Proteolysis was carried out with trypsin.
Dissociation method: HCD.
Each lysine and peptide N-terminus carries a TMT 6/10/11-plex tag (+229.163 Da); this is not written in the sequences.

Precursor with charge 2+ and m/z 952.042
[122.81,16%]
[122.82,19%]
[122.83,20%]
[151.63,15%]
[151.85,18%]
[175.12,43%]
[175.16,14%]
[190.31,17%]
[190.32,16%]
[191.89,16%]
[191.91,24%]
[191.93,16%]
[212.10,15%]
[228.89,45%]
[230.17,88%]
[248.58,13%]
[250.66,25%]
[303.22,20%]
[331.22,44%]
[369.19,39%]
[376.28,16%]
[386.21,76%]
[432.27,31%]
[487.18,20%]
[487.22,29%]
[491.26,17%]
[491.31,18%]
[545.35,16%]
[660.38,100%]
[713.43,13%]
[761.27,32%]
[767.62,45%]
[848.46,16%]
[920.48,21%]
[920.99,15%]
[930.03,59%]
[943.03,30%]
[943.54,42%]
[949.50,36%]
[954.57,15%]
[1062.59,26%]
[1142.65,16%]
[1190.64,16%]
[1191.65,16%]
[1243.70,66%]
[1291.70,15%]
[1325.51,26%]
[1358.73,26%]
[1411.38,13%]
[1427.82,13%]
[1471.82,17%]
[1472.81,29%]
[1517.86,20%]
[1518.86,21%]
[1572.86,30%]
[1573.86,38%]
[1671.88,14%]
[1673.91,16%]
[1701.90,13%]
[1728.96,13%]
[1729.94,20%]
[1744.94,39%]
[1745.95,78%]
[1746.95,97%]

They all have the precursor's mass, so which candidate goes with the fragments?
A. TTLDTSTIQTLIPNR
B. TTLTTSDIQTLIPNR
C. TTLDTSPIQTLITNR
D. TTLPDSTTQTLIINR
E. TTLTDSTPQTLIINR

Option: A; peptide: TTLDTSTIQTLIPNR. Counting the matched b and y ions gives 20 for A, 16 for B, 12 for C, 8 for D and 12 for E.

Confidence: very strong, 99%
Fragment matches:
- y1, 175.12
- y3, 386.21
- y6, 713.43
- y8, 954.57
- y10, 1142.65
- y11, 1243.70
- y12, 1358.73
- y13, 1471.82
- y14, 1572.86
- b1, 331.22
- b2, 432.27
- b3, 545.35
- b4, 660.38
- b6, 848.46
- b7, 949.50
- b8, 1062.59
- b9, 1190.64
- b10, 1291.70
- b12, 1517.86
- b14, 1728.96
- y3-NH3, 369.19
- a1, 303.22
- precursor-H2O^2, 943.03
- internal-PN, 212.10
- cleaved tag, 230.17
- precursor-H2O^2 isotope, 943.54
- b9 isotope, 1191.65
- b12 isotope, 1518.86
- y14 isotope, 1573.86